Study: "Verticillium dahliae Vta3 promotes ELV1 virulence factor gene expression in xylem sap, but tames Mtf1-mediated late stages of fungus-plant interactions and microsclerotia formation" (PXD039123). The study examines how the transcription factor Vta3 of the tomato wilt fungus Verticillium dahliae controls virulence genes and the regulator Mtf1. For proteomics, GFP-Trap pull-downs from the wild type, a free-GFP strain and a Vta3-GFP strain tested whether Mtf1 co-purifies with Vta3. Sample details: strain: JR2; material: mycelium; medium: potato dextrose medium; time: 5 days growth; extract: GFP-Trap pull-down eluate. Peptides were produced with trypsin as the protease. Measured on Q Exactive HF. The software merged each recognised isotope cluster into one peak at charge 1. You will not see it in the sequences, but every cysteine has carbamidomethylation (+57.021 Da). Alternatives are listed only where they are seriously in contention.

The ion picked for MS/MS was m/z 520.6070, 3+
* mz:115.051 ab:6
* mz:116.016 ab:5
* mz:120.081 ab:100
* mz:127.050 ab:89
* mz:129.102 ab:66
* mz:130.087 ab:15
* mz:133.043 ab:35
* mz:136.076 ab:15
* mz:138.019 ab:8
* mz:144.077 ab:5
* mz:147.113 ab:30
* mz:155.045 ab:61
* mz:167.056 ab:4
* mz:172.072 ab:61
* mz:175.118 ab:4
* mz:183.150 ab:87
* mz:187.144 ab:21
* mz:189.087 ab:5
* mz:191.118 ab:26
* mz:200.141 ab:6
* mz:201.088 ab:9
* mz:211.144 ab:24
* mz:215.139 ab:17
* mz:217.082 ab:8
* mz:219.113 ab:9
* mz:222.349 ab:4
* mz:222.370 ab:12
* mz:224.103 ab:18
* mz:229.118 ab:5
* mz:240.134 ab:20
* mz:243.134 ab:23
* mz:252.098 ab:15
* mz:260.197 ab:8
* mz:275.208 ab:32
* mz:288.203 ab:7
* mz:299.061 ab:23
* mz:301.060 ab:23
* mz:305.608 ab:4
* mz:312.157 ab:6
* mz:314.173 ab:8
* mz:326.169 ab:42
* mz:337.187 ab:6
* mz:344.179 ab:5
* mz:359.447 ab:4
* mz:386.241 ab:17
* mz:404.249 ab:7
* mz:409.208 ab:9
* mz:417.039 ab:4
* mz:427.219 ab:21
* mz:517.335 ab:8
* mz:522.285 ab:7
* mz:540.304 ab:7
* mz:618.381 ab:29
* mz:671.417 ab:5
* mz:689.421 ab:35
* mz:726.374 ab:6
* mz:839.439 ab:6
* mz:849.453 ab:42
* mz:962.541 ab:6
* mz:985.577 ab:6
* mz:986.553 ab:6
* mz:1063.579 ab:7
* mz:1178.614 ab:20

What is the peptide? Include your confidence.
GNPLDTLCATLEKK
ID confidence: firm, 99%
Alternative assignments: nothing close

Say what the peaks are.
147.113  y(1)
275.208  y(2)
404.249  y(3)
517.335  y(4)
618.381  y(5)
689.421  y(6)
849.453  y(7)
962.541  y(8)
1063.579  y(9)
1178.614  y(10)
172.072  b(2)
129.102  y(1)-H2O
130.087  y(1)-NH3
386.241  y(3)-H2O
671.417  y(6)-H2O
155.045  b(2)-NH3
252.098  b(3)-NH3
144.077  a(2)
326.169  internal PLD
344.179  internal TLE
427.219  internal PLDT
540.304  internal PLDTL
133.043  imm(C(cam))

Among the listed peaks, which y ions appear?
y1, y2, y3, y4, y5, y6, y7, y8, y9 and y10.

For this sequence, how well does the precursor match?
The error is -2.1 ppm relative to the theoretical m/z of 520.6081.

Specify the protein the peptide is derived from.
Saccharopine dehydrogenase [NADP(+), L-glutamate-forming] (BJF96_g1439, A0A2J8FL64), residues 334 to 347.

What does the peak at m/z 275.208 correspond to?
Ion: y(2). m/z: 275.208. Corresponds to the last 2 residues (KK), charge 1+.